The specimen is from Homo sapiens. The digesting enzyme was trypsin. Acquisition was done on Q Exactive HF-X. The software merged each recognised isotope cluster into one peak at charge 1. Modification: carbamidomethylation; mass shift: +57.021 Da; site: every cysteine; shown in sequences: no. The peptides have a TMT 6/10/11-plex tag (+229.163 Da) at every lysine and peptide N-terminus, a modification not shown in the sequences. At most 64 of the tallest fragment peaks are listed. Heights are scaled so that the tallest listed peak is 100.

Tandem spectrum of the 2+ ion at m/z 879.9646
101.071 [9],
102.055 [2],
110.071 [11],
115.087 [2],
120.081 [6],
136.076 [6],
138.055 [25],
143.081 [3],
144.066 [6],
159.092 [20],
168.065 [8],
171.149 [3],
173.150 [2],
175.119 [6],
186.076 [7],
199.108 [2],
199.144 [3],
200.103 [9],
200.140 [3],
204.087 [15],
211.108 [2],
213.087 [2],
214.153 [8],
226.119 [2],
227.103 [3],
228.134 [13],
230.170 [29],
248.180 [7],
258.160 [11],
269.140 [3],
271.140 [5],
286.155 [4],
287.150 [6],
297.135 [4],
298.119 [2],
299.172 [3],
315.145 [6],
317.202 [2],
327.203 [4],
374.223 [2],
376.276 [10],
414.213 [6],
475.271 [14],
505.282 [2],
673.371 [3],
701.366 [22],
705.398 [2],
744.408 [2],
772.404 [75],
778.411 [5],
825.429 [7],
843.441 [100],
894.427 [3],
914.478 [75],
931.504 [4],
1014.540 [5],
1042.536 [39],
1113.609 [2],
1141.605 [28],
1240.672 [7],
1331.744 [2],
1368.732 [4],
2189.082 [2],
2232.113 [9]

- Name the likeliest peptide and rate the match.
  1. GSTPEAAAQVVQWVS (0.98)

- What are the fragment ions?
  b(7) at 843.441, b(6) at 772.404, b(8) at 914.478, b(9) at 1042.536, cleaved tag at 230.170, b(10) at 1141.605, b(5) at 701.366, imm(W) at 159.092, b(3) at 475.271, internal QV at 228.134, internal WV-CO at 258.160, imm(Q) at 101.071, internal AQ at 200.103, b(11) at 1240.672, b(7)-H2O at 825.429, internal QW-CO at 287.150, internal QW at 315.145, internal VQW at 414.213, a(9) at 1014.540, internal AAQ at 271.140, b(12) at 1368.732, internal QVV at 327.203, internal WV at 286.155, internal QV-CO at 200.140, internal VV at 199.144, internal AA at 143.081, internal PE at 227.103, internal AQV at 299.172, a(5) at 673.371, internal VV-CO at 171.149, internal AA-CO at 115.087, a(6) at 744.408, internal TP at 199.108, imm(E) at 102.055, a(10) at 1113.609, b(2) at 374.223

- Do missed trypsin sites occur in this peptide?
  Missed sites: 0.

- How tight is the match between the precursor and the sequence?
  Compared with the calculated m/z (879.9648), the error amounts to -0.3 ppm.

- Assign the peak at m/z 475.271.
  Peak at m/z 475.271, assigned b(3): the first 3 residues (GST), charge 1+.